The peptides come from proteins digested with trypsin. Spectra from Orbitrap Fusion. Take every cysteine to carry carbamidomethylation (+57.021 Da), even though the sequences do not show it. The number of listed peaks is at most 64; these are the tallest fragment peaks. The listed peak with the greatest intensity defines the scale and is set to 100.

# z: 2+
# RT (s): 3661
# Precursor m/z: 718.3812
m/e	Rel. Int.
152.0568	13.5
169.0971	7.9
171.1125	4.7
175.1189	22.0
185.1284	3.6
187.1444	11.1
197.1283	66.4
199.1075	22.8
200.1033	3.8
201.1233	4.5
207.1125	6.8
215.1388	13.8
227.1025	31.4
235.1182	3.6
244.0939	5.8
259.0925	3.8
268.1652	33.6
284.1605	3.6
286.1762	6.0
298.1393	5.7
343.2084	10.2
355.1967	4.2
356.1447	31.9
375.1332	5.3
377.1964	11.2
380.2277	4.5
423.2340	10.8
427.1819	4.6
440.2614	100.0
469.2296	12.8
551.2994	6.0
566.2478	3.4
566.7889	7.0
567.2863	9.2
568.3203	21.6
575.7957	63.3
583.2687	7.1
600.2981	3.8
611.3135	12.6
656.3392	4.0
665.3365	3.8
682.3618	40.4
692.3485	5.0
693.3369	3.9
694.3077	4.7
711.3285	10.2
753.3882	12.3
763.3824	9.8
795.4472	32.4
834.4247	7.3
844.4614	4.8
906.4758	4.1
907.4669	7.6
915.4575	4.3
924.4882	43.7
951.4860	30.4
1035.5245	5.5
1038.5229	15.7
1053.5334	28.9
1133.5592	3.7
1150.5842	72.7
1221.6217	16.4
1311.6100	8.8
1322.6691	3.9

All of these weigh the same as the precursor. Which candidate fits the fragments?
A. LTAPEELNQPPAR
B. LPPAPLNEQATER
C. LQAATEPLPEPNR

Answer: A (LTAPEELNQPPAR).

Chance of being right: 99%
Peak labels: 440.26 -> y4 | 1150.58 -> y10 | 197.13 -> b2-18 | 575.80 -> y10^2 | 924.49 -> y8 | 682.36 -> y6 | 268.17 -> b3-18 | 795.45 -> y7 | 356.14 -> PEE internal | 227.10 -> PE internal | 1053.53 -> y9 | 199.11 -> PE-28 internal | 175.12 -> y1 | 568.32 -> y5 | 1221.62 -> y11 | 215.14 -> b2 | 469.23 -> PEEL internal | 611.31 -> y11^2 | 187.14 -> a2 | 423.23 -> y4-17 | 343.21 -> y3 | 711.33 -> PEELNQ internal | 567.29 -> y10-17^2 | 169.10 -> AP internal | 907.47 -> y8-17 | 583.27 -> PEELN internal | 566.79 -> y10-18^2 | 286.18 -> b3 | 298.14 -> APE internal | 1035.52 -> y9-18 | 427.18 -> APEE internal | 906.48 -> y8-18 | 1322.67 -> y12 | 665.34 -> y6-17 | 259.09 -> EE internal | 1133.56 -> y10-17